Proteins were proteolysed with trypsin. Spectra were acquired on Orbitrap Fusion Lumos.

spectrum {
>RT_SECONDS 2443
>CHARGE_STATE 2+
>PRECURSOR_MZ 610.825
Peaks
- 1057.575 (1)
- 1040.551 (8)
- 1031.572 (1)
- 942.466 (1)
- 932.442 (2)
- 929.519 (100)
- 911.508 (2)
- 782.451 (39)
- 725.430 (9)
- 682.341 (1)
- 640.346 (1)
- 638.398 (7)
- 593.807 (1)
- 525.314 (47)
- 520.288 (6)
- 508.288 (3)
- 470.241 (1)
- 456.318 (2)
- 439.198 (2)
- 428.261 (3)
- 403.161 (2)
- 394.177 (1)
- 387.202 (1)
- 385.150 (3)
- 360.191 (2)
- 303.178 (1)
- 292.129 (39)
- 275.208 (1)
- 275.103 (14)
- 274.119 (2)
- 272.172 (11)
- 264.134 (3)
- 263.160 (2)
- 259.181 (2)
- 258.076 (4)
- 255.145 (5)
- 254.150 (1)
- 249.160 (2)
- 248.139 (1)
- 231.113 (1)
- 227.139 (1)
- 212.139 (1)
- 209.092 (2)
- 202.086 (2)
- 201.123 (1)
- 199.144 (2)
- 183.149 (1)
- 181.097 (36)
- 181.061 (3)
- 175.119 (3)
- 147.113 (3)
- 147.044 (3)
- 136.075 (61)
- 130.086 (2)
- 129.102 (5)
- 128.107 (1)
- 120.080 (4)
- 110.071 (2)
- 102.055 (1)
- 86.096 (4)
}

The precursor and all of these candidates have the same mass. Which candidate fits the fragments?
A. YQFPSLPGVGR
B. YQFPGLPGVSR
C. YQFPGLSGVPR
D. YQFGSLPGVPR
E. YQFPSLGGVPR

D, YQFGSLPGVPR. Per candidate, the matched b and y ions number 6 for A, 6 for B, 8 for C, 12 for D and 8 for E.

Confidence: 0.99
Fragment annotation: 86.10 is L/I immonium | 120.08 is F immonium | 136.08 is Y immonium | 175.12 is y1 | 201.12 is internal-SL | 254.15 is internal-PGV | 255.15 is y2-NH3 | 263.16 is y5(2+) | 264.13 is a2 | 272.17 is y2 | 274.12 is b2-H2O | 275.10 is b2-NH3 | 292.13 is b2 | 428.26 is y4 | 439.20 is b3 | 508.29 is y5-NH3 | 520.29 is y10-H2O(2+) | 525.31 is y5 | 638.40 is y6 | 725.43 is y7 | 782.45 is y8 | 911.51 is y9-H2O | 929.52 is y9 | 932.44 is b9-NH3 | 1040.55 is y10-NH3 | 1057.58 is y10